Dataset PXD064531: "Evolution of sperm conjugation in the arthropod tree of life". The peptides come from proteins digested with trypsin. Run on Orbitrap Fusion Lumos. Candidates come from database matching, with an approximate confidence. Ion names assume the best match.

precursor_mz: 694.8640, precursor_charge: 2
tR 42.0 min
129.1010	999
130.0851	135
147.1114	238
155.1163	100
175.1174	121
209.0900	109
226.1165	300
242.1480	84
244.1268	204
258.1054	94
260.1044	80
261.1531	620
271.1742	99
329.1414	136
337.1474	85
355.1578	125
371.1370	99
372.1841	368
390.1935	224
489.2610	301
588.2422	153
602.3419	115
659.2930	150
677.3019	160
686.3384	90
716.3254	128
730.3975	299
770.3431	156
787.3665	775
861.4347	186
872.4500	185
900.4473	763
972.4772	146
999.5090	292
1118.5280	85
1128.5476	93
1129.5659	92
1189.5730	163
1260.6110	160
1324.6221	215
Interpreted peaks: y1-H2O+ 129.1010, y1-NH3+ 130.0851, y1+ 147.1114, int. GAI 242.1480, y2-NH3+ 244.1268, int. EQ 258.1054, int. QM 260.1044, y2+ 261.1531, b3+ 271.1742, int. AEQ 329.1414, y3-H2O+ 372.1841, y3+ 390.1935, y4+ 489.2610, y5+ 602.3419, prec-NH3++ 686.3384, b7+ 716.3254, y7+ 730.3975, b8-NH3+ 770.3431, b8+ 787.3665, y8+ 861.4347, a9+ 872.4500, b9+ 900.4473, y9-NH3+ 972.4772, b10+ 999.5090, y10+ 1118.5280, b11+ 1128.5476, y11+ 1189.5730, y12+ 1260.6110
Top candidate: KAAEQMGAIVENK, very high
Molecular formula: C58H101N17O20S | Theoretical neutral mass: 1387.7129 Da | Mass error: +0.4 ppm | Share of listed intensity explained: 81% | Backbone bonds with an ion: 11 of 12 | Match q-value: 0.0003 | Neutral mass: 1387.713 Da | Termini: one end was not made by the enzyme